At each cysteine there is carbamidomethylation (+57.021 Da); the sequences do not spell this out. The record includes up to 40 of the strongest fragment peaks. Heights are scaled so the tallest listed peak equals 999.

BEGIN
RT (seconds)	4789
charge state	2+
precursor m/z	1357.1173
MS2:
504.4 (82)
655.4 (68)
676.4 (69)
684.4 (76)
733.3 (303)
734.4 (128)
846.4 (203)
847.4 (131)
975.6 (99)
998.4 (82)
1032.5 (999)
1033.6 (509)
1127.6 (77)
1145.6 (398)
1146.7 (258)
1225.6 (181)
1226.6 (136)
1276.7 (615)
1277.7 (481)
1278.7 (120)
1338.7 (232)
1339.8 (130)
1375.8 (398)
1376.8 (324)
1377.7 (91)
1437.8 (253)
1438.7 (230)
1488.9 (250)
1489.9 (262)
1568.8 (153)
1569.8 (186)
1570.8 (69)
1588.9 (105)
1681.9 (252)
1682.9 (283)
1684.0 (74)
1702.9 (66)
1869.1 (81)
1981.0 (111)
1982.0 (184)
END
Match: YFEEDPETDVIVMIGEIGGDAEER
ID confidence: secure
Other contenders: nothing close
Modified residues: none
Molecular formula: C117H177N27O45S
Theoretical neutral mass: 2712.2113 Da
Explained intensity: 88%
Cleavages seen: 12 of 23
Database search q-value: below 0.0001
Source protein: Succinate--CoA ligase [ADP-forming] subunit alpha (sucD, U1EX27)
Location: 198-221
Taxon: Cutibacterium granulosum
Stretches of unproven order: Y1-D5, P6-T8, D9-V10, G19-D20, A21-R24
Interpreted peaks: 504.4 y4, 676.4 y6, 733.3 y7, 846.4 y8, 975.6 y9, 1032.5 y10, 1145.6 y11, 1276.7 y12, 1375.8 y13, 1488.9 y14, 1702.9 y16, 684.4 b5, 1225.6 b10, 1338.7 b11, 1437.8 b12, 1568.8 b13, 1681.9 b14, 1981.0 b17, 1127.6 y11-H2O, 734.4 y7 M+1, 847.4 y8 M+1, 1033.6 y10 M+1, 1146.7 y11 M+1, 1226.6 b10 M+1, 1277.7 y12 M+1, 1339.8 b11 M+1, 1376.8 y13 M+1, 1438.7 b12 M+1, 1489.9 y14 M+1, 1682.9 b14 M+1

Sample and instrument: Sample source (organism): Cutibacterium granulosum DSM 20700. Enzymatic digestion was performed using trypsin. How were the spectra acquired? On Orbitrap Fusion Lumos, using CID. Fragment tolerance: 0.5 m/z.